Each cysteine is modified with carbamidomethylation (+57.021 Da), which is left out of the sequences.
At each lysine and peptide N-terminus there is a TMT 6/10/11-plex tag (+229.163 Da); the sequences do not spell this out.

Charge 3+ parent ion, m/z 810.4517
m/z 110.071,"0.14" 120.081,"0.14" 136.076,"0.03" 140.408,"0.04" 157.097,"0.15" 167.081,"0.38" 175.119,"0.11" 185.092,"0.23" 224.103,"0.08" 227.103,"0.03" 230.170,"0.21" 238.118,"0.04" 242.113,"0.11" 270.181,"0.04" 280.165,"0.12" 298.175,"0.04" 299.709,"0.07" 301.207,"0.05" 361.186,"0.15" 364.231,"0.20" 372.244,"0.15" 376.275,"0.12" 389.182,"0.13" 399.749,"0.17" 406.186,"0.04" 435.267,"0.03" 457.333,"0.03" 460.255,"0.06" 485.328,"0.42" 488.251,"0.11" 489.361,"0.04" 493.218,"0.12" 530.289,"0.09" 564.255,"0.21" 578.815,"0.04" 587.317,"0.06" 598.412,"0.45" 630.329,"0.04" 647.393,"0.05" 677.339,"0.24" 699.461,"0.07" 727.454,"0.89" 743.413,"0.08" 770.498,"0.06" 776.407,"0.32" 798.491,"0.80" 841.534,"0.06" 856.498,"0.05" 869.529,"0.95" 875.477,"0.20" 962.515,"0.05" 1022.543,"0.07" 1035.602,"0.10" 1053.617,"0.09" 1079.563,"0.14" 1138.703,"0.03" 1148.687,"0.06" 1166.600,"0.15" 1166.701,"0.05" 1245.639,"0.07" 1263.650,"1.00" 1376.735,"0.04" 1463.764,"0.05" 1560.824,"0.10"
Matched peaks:
y1	175.119
y3	406.186
y4	493.218
y5	564.255
y6	677.339
y7	776.407
y8	875.477
y9	1022.543
y10	1079.563
y11	1166.600
y12	1263.650
y13	1376.735
y14	1463.764
y15	1560.824
b1	301.207
b2	372.244
b3	485.328
b4	598.412
b5	727.454
b6	798.491
b7	869.529
b9	1053.617
b10	1166.701
y12-H2O	1245.639
b9-H2O	1035.602
b10-H2O	1148.687
a3	457.333
a5	699.461
a6	770.498
a7	841.534
a10	1138.703
internal-PS-CO	157.097
internal-PS-H2O	167.081
internal-PS	185.092
internal-PSG-H2O	224.103
internal-PSG	242.113
internal-PSL-H2O	280.165
internal-PSL	298.175
internal-PSGF	389.182
internal-PSGFV	488.251
internal-PSGFVV	587.317
F immonium	120.081
cleaved tag	230.170
Best candidate: AALLEAAPSLPSGFVVLASCAR, probability 99%
PTMs: only the fixed ones; Molecular formula: C106[13C]4H182N27[15N]O31S; Precursor mass error: -0.8 ppm; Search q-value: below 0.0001; Protein: Sedoheptulokinase (Shpk, Q9D5J6); Location: 19-40; Protein's organism: Mus musculus; Precursor neutral mass: 2428.333 Da; Order taken from the database: C20-A21

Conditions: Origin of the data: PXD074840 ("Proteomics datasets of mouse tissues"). The sample analysed here came from Mus musculus. Sample conditions: strain: C57BL/6N; sex: male and female mixed in TMT set. For digestion, trypsin was used. Fragment spectra were generated by HCD and measured on Orbitrap Exploris 240.